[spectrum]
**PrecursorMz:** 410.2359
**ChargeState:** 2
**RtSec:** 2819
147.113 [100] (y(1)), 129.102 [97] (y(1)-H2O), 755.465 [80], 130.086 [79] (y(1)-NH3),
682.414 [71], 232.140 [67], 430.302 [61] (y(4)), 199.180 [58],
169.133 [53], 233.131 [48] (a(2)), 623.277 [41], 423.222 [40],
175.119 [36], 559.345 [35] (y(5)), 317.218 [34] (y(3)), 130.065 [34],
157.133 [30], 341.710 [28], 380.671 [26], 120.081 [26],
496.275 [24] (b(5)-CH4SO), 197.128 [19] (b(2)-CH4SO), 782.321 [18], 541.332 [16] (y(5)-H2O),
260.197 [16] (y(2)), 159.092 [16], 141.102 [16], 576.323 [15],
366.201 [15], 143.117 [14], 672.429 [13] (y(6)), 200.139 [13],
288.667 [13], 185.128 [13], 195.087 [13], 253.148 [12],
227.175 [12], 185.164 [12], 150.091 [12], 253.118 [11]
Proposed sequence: M(ox)LELGIK
Estimated probability: 0.98
Molecular formula: C36H66N8O11S; Calculated mass: 818.4572 Da; Precursor error: +0.1 ppm; Share of listed intensity explained: 41%; Bond coverage: 6 of 6; Protein: Large ribosomal subunit protein uL13 (rplM, A0A0B6AVZ5); Location: 101-107; Protein's organism: Priestia megaterium; Neutral mass: 818.457 Da

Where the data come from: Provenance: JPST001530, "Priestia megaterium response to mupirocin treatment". The sample originates from Priestia megaterium NBRC 15308 = ATCC 14581. The enzyme used for digestion was trypsin. Spectra from Q Exactive.